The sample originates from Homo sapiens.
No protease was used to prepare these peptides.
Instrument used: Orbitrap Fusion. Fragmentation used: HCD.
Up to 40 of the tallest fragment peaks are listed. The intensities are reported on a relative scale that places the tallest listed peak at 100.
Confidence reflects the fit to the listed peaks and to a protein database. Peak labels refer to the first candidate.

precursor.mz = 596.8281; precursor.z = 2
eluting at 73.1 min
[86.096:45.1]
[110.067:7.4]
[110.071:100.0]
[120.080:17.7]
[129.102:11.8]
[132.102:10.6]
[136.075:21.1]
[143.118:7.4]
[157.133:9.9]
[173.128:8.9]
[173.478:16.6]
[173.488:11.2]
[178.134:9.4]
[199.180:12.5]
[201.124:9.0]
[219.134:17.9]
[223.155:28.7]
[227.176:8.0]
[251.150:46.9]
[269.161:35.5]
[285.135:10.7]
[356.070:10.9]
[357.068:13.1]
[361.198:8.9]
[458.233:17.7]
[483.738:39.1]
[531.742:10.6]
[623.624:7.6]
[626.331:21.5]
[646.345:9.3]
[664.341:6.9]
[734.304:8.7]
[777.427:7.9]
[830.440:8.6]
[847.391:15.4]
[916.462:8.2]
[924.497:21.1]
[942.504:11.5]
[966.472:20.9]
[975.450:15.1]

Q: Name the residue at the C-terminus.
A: Leucine or isoleucine (L/I)

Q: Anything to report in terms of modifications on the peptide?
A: None.

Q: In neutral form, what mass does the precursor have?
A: The neutral mass is 1191.642 Da, from (m/z − 1.00728) × 2.

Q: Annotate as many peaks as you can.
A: 86.096 -> L/I immonium; 110.071 -> H immonium; 120.080 -> F immonium; 132.102 -> y1; 223.155 -> a2; 251.150 -> b2; 269.161 -> y2; 285.135 -> int FH; 361.198 -> b3-H2O; 664.341 -> b6; 777.427 -> b7; 924.497 -> b8; 942.504 -> y8

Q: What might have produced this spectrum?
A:
1. HLQEVGLFHL, 0.99
Likely also present: AM[+15.9949]SEIEGIQSL, charge 2, m/z 597.29; its peaks: 219.134 -> y2; 646.345 -> y6; 734.304 -> b7; 847.391 -> b8; 975.450 -> b9